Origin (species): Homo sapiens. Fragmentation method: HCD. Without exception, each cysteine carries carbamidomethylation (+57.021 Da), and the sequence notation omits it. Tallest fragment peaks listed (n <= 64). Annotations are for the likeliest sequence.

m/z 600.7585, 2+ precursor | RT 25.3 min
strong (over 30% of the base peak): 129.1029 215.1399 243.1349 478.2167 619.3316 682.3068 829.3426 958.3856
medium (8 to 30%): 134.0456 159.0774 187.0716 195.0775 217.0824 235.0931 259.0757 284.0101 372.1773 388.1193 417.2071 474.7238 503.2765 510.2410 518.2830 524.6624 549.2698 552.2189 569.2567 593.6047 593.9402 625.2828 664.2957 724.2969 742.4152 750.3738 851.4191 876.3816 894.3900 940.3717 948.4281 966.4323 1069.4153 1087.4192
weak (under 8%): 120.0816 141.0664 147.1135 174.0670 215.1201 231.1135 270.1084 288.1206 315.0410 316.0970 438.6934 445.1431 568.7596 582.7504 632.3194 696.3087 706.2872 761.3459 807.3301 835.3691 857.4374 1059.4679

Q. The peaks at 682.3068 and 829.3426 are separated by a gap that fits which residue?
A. A gap of 147.0358 fits methionine (M) with oxidation, residue mass 147.0354.

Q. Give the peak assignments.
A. {"120.0816": "imm(F)", "134.0456": "y1", "215.1399": "a2", "217.0824": "y2-H2O", "235.0931": "y2", "243.1349": "b2", "372.1773": "b3", "478.2167": "y4", "568.7596": "p-CH4SO 2+", "625.2828": "y5", "664.2957": "y6-H2O", "682.3068": "y6", "829.3426": "y7", "894.3900": "y8-CH4SO", "940.3717": "y8-H2O", "958.3856": "y8", "966.4323": "b8", "1069.4153": "y9-H2O", "1087.4192": "y9"}

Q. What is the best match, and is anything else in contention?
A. LEEM(ox)GFKDTD, 0.99

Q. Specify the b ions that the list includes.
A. b2, b3 and b8.